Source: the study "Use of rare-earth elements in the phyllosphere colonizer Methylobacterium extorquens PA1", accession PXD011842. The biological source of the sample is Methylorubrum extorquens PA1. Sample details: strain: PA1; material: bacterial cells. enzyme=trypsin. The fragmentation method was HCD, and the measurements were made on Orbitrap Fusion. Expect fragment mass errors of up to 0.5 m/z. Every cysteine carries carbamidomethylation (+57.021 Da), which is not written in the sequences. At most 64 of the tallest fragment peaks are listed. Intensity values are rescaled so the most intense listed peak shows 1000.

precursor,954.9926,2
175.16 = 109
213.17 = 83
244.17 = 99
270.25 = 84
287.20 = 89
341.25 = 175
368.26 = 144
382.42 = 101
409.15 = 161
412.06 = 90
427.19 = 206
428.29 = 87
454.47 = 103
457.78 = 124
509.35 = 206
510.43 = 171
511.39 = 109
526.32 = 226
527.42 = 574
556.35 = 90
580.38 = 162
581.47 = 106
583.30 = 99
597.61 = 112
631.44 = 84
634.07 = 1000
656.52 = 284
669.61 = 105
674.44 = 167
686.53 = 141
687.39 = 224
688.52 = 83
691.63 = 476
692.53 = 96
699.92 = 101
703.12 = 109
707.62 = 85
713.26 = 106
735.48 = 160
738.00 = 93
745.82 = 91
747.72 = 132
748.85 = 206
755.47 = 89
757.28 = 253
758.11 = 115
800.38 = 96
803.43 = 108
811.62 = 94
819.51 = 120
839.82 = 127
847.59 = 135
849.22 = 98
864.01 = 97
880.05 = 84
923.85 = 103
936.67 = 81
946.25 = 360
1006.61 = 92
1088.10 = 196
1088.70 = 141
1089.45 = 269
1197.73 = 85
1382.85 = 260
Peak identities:
- y1 +R, 175.16
- y5, 527.42
- y6 +E, 656.52
- y11^2, 634.07
- y12^2 +D, 691.63
- y15^2 +VTD, 849.22
- b2 +VI, 213.17
- b7, 757.28
- b12, 1382.85
- y2-H2O, 270.25
- y3-H2O, 341.25
- y5-H2O, 509.35
- precursor-H2O^2, 946.25
- b7+i, 758.11
Matches:
#1 VIVTDDNPRNEEPAAIR, probability 0.99
Molecular formula: C80H133N25O29 | Mass error: +0.3 ppm | Matched intensity: 40% | Backbone bonds with an ion: 7 of 16 | Protein: UDP-N-acetylmuramoyl-L-alanyl-D-glutamate--2,6-diaminopimelate ligase (murE, A0AAX3WGY6) | Precursor neutral mass: 1907.971 Da | Residues whose order the peaks leave open: V1-I2, V3-D5, P8-E11, P13-I16